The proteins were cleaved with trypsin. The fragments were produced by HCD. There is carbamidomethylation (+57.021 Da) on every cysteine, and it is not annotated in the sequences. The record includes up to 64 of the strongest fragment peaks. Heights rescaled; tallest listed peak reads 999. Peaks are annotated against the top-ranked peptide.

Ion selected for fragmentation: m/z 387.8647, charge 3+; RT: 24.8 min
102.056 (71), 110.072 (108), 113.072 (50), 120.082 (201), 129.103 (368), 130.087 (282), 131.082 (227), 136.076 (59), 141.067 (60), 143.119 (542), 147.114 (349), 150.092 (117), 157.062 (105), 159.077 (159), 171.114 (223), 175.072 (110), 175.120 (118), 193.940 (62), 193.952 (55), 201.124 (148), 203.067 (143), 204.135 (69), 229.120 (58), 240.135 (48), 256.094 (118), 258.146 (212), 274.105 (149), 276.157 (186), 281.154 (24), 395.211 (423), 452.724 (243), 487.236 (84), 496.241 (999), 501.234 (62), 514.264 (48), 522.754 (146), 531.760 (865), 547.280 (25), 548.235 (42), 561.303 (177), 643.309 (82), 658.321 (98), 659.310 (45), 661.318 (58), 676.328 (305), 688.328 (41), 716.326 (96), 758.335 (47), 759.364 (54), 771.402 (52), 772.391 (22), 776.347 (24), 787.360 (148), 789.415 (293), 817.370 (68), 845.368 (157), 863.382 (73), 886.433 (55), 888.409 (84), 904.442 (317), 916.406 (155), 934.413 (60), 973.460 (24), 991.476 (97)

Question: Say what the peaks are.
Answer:
- y1+, 147.11
- y2+, 276.16
- y4+, 561.30
- y4++, 281.15
- y5+, 676.33
- y6+, 789.42
- y6++, 395.21
- y7+, 904.44
- y7++, 452.72
- y8+, 991.48
- y8++, 496.24
- y9++, 531.76
- b2+, 171.11
- b3+, 258.15
- b8+, 886.43
- y1-H2O+, 129.10
- y1-NH3+, 130.09
- y5-H2O+, 658.32
- y6-H2O+, 771.40
- y6-NH3+, 772.39
- y8-H2O+, 973.46
- y8-H2O++, 487.24
- y9-H2O++, 522.75
- b3-H2O+, 240.14
- a2+, 143.12
- int AS-CO, 131.08
- int AS-H2O, 141.07
- int AS, 159.08
- int SD-CO, 175.07
- int DL-CO, 201.12
- int SD, 203.07
- int DL, 229.12
- int ASD-H2O, 256.09
- int ASD, 274.11
- int LDRQ(+0.98), 514.26
- immonium E, 102.06

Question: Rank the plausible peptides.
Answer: VASDLDRQ(+0.98)EK, probability 99%

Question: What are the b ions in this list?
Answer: b2, b3 and b8.

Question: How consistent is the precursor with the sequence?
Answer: Calc. m/z 387.8631, error +4.2 ppm.

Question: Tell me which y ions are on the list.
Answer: y1, y2, y4, y5, y6, y7, y8 and y9.